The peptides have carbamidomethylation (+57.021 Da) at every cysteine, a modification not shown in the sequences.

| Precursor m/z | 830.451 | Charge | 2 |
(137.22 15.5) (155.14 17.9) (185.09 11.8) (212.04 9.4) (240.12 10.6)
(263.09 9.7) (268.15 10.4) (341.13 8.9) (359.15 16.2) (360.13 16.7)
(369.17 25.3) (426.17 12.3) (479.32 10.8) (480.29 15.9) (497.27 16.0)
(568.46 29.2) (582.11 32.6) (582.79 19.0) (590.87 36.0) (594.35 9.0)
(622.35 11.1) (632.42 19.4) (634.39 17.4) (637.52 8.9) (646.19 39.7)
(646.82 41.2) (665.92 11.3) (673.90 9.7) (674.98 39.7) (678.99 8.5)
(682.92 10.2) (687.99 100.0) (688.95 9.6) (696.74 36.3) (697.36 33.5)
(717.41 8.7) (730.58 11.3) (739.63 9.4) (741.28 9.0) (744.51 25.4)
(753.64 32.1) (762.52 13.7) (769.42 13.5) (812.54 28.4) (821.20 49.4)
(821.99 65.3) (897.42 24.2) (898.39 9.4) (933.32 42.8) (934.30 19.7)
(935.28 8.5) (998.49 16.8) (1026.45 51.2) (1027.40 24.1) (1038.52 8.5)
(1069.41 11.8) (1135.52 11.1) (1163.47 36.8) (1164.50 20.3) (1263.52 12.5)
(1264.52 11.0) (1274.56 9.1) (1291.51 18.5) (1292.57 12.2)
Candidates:
1. LR[Label:13C(6)15N(4)]ENVFQEHQTLK[Label:13C(6)15N(2)]: almost certain
Protein's organism: Homo sapiens; Observed mass: 1658.887 Da; Residues whose order the peaks leave open: L1-V5
Ions assigned:
155.14 y_1
268.15 y_2
369.17 y_3
497.27 y_4
634.39 y_5
1038.52 y_8
622.35 b_5
769.42 b_6
897.42 b_7
1026.45 b_8
1163.47 b_9
1291.51 b_10
646.19 b_10++
696.74 b_11++
480.29 y_4-NH3
263.09 b_2-NH3
1274.56 b_10-NH3
594.35 a_5
998.49 a_8
1135.52 a_9
1263.52 a_10
821.20 prec-H2O++
898.39 b_7 isotope
1027.40 b_8 isotope
1164.50 b_9 isotope
1292.57 b_10 isotope

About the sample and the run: Sample from Homo sapiens. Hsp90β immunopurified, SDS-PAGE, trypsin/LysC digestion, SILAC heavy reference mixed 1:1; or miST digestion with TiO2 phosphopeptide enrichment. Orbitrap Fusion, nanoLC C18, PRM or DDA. Instrument | Orbitrap Fusion. Fragment m/z values are accurate only to about 0.5.